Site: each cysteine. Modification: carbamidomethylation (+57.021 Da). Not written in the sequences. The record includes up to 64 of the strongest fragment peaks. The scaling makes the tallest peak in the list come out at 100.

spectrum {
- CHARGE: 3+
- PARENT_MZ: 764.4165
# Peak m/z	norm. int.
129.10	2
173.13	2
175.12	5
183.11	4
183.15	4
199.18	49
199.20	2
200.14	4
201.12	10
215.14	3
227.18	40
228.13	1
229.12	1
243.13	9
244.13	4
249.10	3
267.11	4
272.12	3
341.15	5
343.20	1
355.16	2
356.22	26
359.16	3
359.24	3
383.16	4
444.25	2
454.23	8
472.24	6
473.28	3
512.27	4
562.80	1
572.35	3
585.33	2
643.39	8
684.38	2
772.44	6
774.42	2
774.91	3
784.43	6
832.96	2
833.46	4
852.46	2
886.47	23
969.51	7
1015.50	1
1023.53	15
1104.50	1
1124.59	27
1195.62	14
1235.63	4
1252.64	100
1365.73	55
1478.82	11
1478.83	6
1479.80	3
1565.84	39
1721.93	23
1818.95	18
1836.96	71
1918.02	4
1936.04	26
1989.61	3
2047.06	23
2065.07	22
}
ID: LLEVN[+0.9840]GVSLLGATHNEAVNALR
Posterior probability: 98%
Chemical formula: C99H167N29O33
Theoretical neutral mass: 2290.2281 Da
Mass error: -0.2 ppm
Share of listed intensity explained: 89%
Backbone bonds with an ion: 19 of 21
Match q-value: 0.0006
Measured neutral mass: 2290.228 Da
Assigned peaks:
m/z 173.13: int SL-CO
m/z 175.12: y1
m/z 183.11: int SL-H2O
m/z 199.18: a2
m/z 201.12: int SL
m/z 215.14: int LE-CO
m/z 227.18: b2
m/z 229.12: int EV
m/z 243.13: int LE
m/z 244.13: int GVS
m/z 272.12: int VN[+0.9840]G
m/z 343.20: int LGAT
m/z 356.22: b3
m/z 359.16: int N[+0.9840]GVS
m/z 359.24: y3
m/z 473.28: y4
m/z 512.27: y9++
m/z 562.80: y10++
m/z 572.35: y5
m/z 643.39: y6
m/z 772.44: y7
m/z 774.42: y15-H2O++
m/z 774.91: y15-NH3++
m/z 832.96: y16++
m/z 852.46: y17-H2O++
m/z 886.47: y8
m/z 1023.53: y9
m/z 1124.59: y10
m/z 1195.62: y11
m/z 1235.63: y12-NH3
m/z 1252.64: y12
m/z 1365.73: y13
m/z 1478.82: y14
m/z 1565.84: y15
m/z 1721.93: y17
m/z 1818.95: b18
m/z 1836.96: y18
m/z 1918.02: y19-H2O
m/z 1936.04: y19
m/z 2047.06: y20-H2O
m/z 2065.07: y20

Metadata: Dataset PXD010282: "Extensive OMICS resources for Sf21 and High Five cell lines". The study covers Spodoptera frugiperda and Trichoplusia ni. Experimental condition: strain: High Five; material: cells; extract: tryptic peptides, high pH reversed-phase prefractionated; method: MaxQuant Andromeda peak list, HCD FTMS. The peptides come from proteins digested with trypsin. The software merged each recognised isotope cluster into one peak at charge 1.